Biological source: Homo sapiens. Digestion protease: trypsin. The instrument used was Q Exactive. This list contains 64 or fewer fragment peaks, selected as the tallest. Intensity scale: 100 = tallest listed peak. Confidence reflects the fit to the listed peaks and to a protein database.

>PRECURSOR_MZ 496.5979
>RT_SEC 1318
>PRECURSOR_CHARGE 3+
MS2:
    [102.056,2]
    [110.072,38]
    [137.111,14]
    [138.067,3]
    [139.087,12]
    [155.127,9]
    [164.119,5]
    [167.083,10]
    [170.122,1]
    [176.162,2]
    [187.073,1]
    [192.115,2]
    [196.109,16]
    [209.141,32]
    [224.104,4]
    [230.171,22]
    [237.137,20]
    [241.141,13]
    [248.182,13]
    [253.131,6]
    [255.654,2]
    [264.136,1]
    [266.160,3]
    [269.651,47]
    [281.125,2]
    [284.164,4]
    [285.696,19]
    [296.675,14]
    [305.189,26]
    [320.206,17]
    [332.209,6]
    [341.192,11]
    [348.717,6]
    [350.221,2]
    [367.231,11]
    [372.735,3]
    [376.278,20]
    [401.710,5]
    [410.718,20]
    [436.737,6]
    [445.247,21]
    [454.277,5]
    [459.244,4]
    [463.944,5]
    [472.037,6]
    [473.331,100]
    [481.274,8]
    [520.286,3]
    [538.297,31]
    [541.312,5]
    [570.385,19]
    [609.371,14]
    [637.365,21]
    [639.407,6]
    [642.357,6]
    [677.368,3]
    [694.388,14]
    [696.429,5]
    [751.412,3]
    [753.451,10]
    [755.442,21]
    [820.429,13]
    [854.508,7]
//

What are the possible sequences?
* [+229.1629]-HNGVGGS[+79.9663]PPK[+229.1629]	99%

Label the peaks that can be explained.
y2 at 473.331, b3^2 at 269.651, H immonium at 110.072, b3 at 538.297, intact tag at 230.171, b4 at 637.365, b7-H3PO4^2 at 410.718, y1 at 376.278, y3 at 570.385, y3^2 at 285.696, y4-H3PO4^2 at 320.206, b5 at 694.388, a4 at 609.371, b7-H3PO4 at 820.429, b2^2 at 241.141, b1 at 367.231, y6-H3PO4 at 753.451, b2 at 481.274, y4-H3PO4 at 639.407, y5-H3PO4^2 at 348.717, precursor-H3PO4^3 at 463.944, y5-H3PO4 at 696.429, b8-H3PO4^2 at 459.244, b6 at 751.412, b3-H2O at 520.286